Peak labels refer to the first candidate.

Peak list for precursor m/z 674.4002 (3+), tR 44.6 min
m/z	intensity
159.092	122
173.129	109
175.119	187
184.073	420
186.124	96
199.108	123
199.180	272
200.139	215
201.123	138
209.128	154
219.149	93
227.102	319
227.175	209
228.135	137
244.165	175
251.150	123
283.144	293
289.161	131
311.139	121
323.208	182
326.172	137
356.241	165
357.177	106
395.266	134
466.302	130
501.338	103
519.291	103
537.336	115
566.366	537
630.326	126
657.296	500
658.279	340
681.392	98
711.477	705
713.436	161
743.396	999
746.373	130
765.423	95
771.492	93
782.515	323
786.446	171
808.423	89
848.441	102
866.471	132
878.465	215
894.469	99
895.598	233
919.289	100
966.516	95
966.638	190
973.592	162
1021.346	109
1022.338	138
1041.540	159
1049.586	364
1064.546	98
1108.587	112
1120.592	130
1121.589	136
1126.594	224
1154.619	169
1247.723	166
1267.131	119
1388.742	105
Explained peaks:
| m/z | ion |
|---|---|
| 501.34 | y5 |
| 711.48 | y7 +PI |
| 356.24 | y7++ |
| 782.52 | y8 +A |
| 895.60 | y9 +I |
| 966.64 | y10 +A |
| 200.14 | b2 +AK |
| 630.33 | b6 |
| 1126.59 | b12 |
| 966.52 | b10-H2O |
| 1108.59 | b12-H2O |
| 395.27 | int(IAPI) |
| 466.30 | int(PIIAA) |
Putative IDs:
* AKEMGLPVGTAAIAPIIAAVK | 0.90
Elemental formula: C92H161N23O25S; Backbone bonds with an ion: 7 of 20; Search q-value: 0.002; Protein's organism: Homo sapiens; Measured neutral mass: 2020.179 Da; Order not shown by the fragments: A1-K2, E3-L6, P7-A11, P15-I16, I17-K21

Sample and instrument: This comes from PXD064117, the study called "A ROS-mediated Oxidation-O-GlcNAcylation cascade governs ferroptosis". The origin of the sample is Homo sapiens. FOXK2 immunoprecipitates digested by S-Trap with trypsin/LysC; OGT gel bands in-gel trypsin digested, C8 ZipTip cleanup. nanoAcquity UPLC C18 nanoLC on Orbitrap Fusion Lumos; HCD-product-dependent EThcD for FOXK2, HCD for OGT. Proteins were subjected to digestion with trypsin. Instrument and fragmentation method: Orbitrap Fusion Lumos, HCD.